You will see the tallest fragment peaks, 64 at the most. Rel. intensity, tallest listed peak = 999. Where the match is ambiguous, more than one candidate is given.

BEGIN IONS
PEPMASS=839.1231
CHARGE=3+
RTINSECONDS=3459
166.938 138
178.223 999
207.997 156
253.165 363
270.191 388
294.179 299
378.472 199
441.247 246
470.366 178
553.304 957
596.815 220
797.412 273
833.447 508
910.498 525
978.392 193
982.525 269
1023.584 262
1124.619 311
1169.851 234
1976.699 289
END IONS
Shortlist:
#1 LRPGEPPTKESAQTLLENLFFK, fairly high, 90%
Molecular formula: C115H183N29O34
Precursor error: -0.3 ppm
Cleavages seen: 9 of 21
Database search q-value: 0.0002
From protein: DNA-directed RNA polymerase subunit beta (rpoB, P60281)
Position in protein: 272-293
Taxon: Mycolicibacterium smegmatis
Precursor neutral mass: 2514.347 Da
Order not shown by the fragments: L1-R2, P3-E5, P6-S11, A12-Q13, E17-L19, F21-K22
Assignments:
253.165,b2-NH3+
270.191,b2+
294.179,y2+
441.247,y3+
553.304,b5+
596.815,b11++
797.412,y6+
833.447,parent-NH3+++
910.498,y7+
1023.584,y8+
1124.619,y9+

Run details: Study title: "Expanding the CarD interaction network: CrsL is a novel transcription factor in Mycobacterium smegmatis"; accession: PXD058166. The sample comes from Mycolicibacterium smegmatis. Conditions of this sample: material: cells; genotype: CarD-FLAG; treatment: anhydrotetracycline induction; dose: 1 ng/mL anhydrotetracycline; time: stationary phase (24 h); medium: Middlebrook 7H9 with 0.2% glycerol and 0.05% Tween 80; extract: anti-FLAG immunoprecipitation eluate. Protein digestion was performed with trypsin. Precursors were fragmented using HCD; instrument: Orbitrap Fusion Lumos.